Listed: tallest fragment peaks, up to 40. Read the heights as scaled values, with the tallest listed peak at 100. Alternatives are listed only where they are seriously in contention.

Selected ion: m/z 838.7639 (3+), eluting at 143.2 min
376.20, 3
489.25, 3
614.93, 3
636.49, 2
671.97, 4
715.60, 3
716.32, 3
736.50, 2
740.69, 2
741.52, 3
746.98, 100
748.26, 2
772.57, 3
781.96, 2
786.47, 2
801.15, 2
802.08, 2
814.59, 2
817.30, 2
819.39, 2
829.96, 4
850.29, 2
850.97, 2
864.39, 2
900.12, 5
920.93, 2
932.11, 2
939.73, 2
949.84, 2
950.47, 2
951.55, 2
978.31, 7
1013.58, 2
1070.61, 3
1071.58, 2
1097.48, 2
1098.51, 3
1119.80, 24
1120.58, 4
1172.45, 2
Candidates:
1) LYPWGVVEVENPEHNDFLK[TMT6plex] (99%)
Elemental formula: C115[13C]4H173N26[15N]O33
Share of listed intensity explained: 70%
Bond coverage: 8 of 18
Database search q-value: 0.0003
Protein: Septin-2 (SEPTIN2, Q15019)
Location: 257-275
Measured neutral mass: 2513.270 Da
Ion assignments: y2+ at 489.25; y8++ at 614.93; y9++ at 671.97; y13++ at 900.12; y14++ at 949.84; y15++ at 978.31; y17++ at 1119.80; y17+++ at 746.98; y18+++ at 801.15; b6+ at 716.32

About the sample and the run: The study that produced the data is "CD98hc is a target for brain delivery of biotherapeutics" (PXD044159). The sample analysed here came from Homo sapiens. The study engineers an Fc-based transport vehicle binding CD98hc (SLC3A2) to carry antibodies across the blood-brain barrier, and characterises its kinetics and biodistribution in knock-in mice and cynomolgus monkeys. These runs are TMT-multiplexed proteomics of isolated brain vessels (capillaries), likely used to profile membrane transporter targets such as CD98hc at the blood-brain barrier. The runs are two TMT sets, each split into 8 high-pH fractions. Protein digestion was performed with trypsin. How were the spectra acquired? On Orbitrap Fusion, using CID. Fragment m/z values are accurate only to about 0.5.